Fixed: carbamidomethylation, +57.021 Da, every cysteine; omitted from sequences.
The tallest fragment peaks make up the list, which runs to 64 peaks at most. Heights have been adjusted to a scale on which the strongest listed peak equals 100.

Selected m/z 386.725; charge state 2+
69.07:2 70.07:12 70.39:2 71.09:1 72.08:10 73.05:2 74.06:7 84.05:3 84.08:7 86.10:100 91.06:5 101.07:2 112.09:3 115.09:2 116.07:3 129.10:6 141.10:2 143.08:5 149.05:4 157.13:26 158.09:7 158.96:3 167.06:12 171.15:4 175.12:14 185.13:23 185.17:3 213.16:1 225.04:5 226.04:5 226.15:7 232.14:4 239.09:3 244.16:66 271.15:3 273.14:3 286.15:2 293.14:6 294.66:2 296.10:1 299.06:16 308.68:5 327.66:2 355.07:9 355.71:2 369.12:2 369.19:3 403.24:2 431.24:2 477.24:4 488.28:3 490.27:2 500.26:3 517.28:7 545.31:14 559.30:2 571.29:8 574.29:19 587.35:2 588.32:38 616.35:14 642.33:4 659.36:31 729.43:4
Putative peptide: IAANK(carb)GR 80% or LAAREGR 10%
The evidence is split between these peptides.
Neutral mass: 771.435 Da
Fragment assignments, assuming the first: [(175.12, "y1"), (232.14, "y2"), (403.24, "y3"), (517.28, "y4"), (588.32, "y5"), (294.66, "y5 2+"), (659.36, "y6"), (185.13, "b2"), (158.09, "y1-NH3"), (500.26, "y4-NH3"), (571.29, "y5-NH3"), (286.15, "y5-NH3 2+"), (642.33, "y6-NH3"), (157.13, "a2"), (115.09, "int. AA-CO"), (143.08, "int. AA"), (86.10, "immonium L/I"), (112.09, "immonium R-NH3")]

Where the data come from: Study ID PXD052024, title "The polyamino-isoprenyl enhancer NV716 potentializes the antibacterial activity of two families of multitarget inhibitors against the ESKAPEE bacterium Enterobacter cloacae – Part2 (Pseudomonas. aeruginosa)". The sample comes from Pseudomonas aeruginosa BWHPSA046. Experimental condition: strain: PAO1; material: total cell lysate; extract: streptavidin enrichment of desthiobiotin-clicked proteins. Proteins were proteolysed with trypsin. Instrument used: Q Exactive Plus. The peak lists were processed by MaxQuant, which moves fragments of known charge to their 1+ m/z.